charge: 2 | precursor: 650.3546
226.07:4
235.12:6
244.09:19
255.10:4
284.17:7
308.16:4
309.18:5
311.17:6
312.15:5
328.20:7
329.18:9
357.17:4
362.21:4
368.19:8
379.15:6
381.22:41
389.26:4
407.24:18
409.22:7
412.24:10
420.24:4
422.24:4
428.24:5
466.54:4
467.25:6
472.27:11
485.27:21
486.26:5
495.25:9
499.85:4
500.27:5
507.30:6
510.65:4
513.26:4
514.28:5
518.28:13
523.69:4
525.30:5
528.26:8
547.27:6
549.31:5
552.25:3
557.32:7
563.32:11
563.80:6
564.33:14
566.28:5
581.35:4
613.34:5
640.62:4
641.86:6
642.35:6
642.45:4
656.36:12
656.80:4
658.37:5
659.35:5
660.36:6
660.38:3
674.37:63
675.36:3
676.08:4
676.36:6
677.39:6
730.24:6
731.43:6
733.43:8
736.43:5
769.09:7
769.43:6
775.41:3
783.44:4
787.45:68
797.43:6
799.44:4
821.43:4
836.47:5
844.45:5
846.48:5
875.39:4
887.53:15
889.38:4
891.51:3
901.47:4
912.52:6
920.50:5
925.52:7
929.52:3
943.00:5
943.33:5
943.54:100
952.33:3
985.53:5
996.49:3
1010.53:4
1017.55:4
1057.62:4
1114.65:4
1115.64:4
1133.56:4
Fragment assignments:
284.17 y2 +HK
381.22 y3 +P
518.28 y4 +H
674.37 y6 +GV
787.45 y7 +I
943.54 y9 +GV
472.27 y9^2
557.32 y11^2 +GI
244.09 b3 +GEG
357.17 b4 +I
513.26 b6 +GV
500.27 y4-H2O
329.18 y6-NH3^2
613.34 y12-NH3^2
495.25 b6-H2O
901.47 b10-H2O
485.27 a6
235.12 HP internal
407.24 IGVH internal
Matches: {"GEGIGVIGVHPHK": "confident"}
Formula: C58H94N18O16 | Cleavages seen: 8 of 12 | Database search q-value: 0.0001 | Observed mass: 1298.695 Da

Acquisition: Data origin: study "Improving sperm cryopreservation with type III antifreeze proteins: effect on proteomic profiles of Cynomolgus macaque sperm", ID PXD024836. Conditions of this sample: organism: Macaca fascicularis; material: sperm. Proteins were cut into peptides with trypsin. Mass spectrometer used: timsTOF Pro.